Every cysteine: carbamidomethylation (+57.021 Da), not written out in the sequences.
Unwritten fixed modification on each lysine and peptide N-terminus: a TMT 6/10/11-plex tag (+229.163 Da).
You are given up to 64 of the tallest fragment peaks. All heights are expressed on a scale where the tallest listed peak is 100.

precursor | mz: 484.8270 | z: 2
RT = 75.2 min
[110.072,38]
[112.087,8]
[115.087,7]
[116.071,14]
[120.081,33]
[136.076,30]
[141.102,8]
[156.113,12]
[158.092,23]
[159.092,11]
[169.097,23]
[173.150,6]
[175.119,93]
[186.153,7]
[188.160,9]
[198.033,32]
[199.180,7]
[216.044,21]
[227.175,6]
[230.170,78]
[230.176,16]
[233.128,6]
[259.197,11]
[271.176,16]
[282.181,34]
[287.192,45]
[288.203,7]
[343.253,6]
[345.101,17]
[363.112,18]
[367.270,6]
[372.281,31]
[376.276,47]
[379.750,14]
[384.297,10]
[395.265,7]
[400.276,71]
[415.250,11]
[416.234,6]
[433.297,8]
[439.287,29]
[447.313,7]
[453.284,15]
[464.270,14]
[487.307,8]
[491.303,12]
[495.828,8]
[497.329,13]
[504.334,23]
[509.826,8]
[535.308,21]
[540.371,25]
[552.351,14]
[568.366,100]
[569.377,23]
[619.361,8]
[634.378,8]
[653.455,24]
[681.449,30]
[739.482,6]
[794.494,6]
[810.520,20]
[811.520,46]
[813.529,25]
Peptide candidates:
- GIPALLR (good, 95%)
Molecular formula: C42[13C]4H82N11[15N]O10 | Calculated mass: 967.6381 Da | Explained intensity: 49% | Observed mass: 967.639 Da | Stretches of unproven order: none
Ions assigned:
b4 568.37
y1 175.12
cleaved tag 230.17
b2 400.28
b1 287.19
internal IPA 282.18
a2 372.28
b5 681.45
a4 540.37
a5 653.46
y1-NH3 158.09
y5 569.38
y2-NH3 271.18
y5-NH3 552.35
b3 497.33
a1 259.20
immonium R-NH3 112.09
internal IPAL 395.27
y2 288.20

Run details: Organism of origin: Homo sapiens. Experimental condition: run type: fraction series; material: cells; fraction: 7. Proteins were subjected to digestion with trypsin. The peptide ions were fragmented by HCD; the mass spectrometer was Q Exactive HF.